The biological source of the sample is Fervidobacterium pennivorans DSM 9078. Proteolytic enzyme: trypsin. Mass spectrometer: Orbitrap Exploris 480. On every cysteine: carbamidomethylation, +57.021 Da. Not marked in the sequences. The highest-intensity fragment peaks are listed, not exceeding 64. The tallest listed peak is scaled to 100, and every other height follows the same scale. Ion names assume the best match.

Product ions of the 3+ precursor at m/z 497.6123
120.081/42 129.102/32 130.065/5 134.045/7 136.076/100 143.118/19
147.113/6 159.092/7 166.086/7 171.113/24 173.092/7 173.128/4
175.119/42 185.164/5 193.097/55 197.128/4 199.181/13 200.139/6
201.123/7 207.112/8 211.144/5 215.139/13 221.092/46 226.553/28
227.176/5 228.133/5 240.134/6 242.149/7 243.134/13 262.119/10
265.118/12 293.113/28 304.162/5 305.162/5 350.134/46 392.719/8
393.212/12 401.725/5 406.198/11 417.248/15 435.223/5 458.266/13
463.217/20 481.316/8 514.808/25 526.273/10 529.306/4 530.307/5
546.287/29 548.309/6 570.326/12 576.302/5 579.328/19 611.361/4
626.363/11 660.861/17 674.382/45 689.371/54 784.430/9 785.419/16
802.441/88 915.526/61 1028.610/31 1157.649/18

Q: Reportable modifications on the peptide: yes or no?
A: The answer is no.

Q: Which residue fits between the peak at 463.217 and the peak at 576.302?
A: The gap amounts to 113.085; the matching residue is leucine or isoleucine (L/I) at residue mass 113.084.

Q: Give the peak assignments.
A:
* 136.076 = imm. Y
* 143.118 = a2
* 171.113 = b2
* 175.119 = y1
* 193.097 = int GY-CO
* 199.181 = int LI-CO
* 215.139 = int EL-CO
* 221.092 = int GY
* 227.176 = int LI
* 242.149 = int IQ
* 243.134 = int EL
* 265.118 = int YE-CO
* 293.113 = int YE
* 304.162 = y2
* 350.134 = int GYE
* 392.719 = y6-H2O++
* 393.212 = y6-NH3++
* 401.725 = y6++
* 406.198 = int YEL
* 417.248 = y3
* 435.223 = a4
* 458.266 = y7++
* 463.217 = b4
* 514.808 = y8++
* 546.287 = y4
* 548.309 = a5
* 570.326 = y9-H2O++
* 576.302 = b5
* 579.328 = y9++
* 660.861 = y10++
* 674.382 = y5
* 689.371 = y11++
* 784.430 = y6-H2O
* 785.419 = y6-NH3
* 802.441 = y6
* 915.526 = y7
* 1028.610 = y8
* 1157.649 = y9

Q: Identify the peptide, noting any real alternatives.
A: LGYELIQKELER (prob. 99%)

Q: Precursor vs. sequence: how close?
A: Taking 497.6120 as the calculated m/z, the error equals +0.7 ppm.